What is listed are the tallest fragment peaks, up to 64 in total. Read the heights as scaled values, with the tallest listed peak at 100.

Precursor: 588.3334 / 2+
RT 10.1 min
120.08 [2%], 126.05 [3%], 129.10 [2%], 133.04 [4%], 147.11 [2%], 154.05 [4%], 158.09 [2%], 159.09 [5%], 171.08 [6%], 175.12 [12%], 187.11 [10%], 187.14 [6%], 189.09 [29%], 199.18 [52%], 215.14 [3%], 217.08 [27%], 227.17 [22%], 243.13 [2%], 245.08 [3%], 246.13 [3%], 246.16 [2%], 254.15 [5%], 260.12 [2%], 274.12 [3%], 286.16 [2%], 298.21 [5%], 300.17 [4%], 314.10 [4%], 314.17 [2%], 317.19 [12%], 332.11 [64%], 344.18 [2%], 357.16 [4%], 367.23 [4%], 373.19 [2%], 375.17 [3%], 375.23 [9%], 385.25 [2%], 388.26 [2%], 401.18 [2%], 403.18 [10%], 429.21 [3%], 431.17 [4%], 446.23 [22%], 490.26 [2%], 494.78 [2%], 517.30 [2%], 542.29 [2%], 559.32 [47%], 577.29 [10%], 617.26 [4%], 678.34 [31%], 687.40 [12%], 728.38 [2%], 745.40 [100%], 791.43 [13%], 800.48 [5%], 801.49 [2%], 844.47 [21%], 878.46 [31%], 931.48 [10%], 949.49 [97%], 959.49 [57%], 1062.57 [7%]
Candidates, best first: {"LIASLTSDSLR": "99%"}
Chemical formula: C50H90N14O18 | Theoretical neutral mass: 1174.6558 Da | Precursor mass error: -3.0 ppm | Bonds covered: 9 of 10 | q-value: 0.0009 | Observed mass: 1174.652 Da | Order not fixed by the main ion series: S9-L10
Assigned peaks: y1+ = 175.12; y3+ = 375.23; y4+ = 490.26; y5+ = 577.29; y6+ = 678.34; y7+ = 791.43; y8+ = 878.46; y9+ = 949.49; y10+ = 1062.57; b2+ = 227.17; b3+ = 298.21; b4+ = 385.25; y1-NH3+ = 158.09; y9-H2O+ = 931.48; b4-H2O+ = 367.23; a2+ = 199.18; internal-SDSL = 403.18
Looks chimeric with: SEDVWLEAAR, 2+, precursor 588.29. Ions: b2+ = 217.08; y2+ = 246.16; y3+ = 317.19; b3+ = 332.11; b4+ = 431.17; y4+ = 446.23; y5+ = 559.32; b5+ = 617.26; y6+ = 745.40; y7+ = 844.47; y8+ = 959.49

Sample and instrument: Protease for the digest: trypsin. Data were collected on Orbitrap Fusion Lumos.